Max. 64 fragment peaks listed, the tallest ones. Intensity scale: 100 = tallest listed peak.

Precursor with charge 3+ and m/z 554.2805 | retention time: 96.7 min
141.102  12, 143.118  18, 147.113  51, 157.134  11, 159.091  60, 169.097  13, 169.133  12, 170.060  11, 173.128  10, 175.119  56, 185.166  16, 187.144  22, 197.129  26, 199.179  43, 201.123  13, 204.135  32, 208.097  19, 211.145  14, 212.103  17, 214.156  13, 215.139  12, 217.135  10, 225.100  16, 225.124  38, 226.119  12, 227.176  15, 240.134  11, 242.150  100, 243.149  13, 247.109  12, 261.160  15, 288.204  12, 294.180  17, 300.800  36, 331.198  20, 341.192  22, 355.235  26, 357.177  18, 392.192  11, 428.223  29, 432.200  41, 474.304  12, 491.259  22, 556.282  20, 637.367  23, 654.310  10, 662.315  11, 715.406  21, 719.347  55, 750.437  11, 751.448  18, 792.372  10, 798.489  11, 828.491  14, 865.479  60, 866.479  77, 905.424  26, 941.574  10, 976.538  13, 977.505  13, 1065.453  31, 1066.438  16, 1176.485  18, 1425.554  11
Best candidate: IQLLQC(+57.02)WYQSHGK
Confidence: 99%
Theoretical neutral mass: 1659.8191 Da
Precursor error: +0.3 ppm
Cleavages seen: 10 of 12
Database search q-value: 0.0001
Peak labels: 147.113 = y1; 159.091 = imm W; 204.135 = y2; 214.156 = a2; 225.124 = b2-NH3; 242.150 = b2; 341.192 = y3; 355.235 = b3; 428.223 = y4; 556.282 = y5; 719.347 = y6; 905.424 = y7; 1065.453 = y8; 1176.485 = y9-NH3
Another precursor seems to contribute: LQDLYSIVR, charge 2, m/z 553.82; its peaks: 175.119 = y1; 357.177 = b3; 474.304 = y4; 637.367 = y5; 865.479 = y7

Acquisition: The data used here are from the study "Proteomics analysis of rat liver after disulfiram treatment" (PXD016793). Origin (species): Rattus norvegicus. The proteins were cleaved with trypsin. Precursors were fragmented using HCD; instrument: Q Exactive.